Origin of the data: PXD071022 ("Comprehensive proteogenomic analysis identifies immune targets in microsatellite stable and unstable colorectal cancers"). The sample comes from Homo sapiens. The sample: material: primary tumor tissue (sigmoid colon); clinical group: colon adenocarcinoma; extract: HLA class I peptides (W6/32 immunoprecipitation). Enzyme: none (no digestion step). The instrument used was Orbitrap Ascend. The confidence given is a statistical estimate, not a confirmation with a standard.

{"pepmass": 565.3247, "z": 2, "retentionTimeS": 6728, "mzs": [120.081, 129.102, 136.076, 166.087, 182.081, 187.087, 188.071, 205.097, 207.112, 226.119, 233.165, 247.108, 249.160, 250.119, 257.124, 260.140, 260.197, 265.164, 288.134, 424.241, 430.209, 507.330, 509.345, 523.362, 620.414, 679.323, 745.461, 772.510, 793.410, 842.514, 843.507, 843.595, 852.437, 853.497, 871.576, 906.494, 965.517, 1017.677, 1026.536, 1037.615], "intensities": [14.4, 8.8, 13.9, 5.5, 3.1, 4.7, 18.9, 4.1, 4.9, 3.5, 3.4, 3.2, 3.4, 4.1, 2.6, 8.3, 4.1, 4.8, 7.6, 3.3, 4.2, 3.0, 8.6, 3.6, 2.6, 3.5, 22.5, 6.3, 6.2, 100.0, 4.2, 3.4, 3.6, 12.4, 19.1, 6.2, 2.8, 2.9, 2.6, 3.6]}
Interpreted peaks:
- 166.09: y1 +F
- 745.46: y7
- 842.51: y8 +P
- 288.13: b2 +TW
- 205.10: y2-H2O
- 260.14: a2
- 507.33: internal PPAIK
- 523.36: internal PAIKL
- 620.41: internal PPAIKL
- 120.08: imm(F)
Candidates:
1. TWPPAIKLGF	90%
Modifications: none | Elemental formula: C57H84N12O12 | Matched intensity: 49% | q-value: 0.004 | Protein: G-protein coupled receptor 35 (GPR35, Q9HC97) | Residues: 14-23 | Taxon: Homo sapiens | Precursor neutral mass: 1128.635 Da | Stretches of unproven order: T1-W2, P4-G9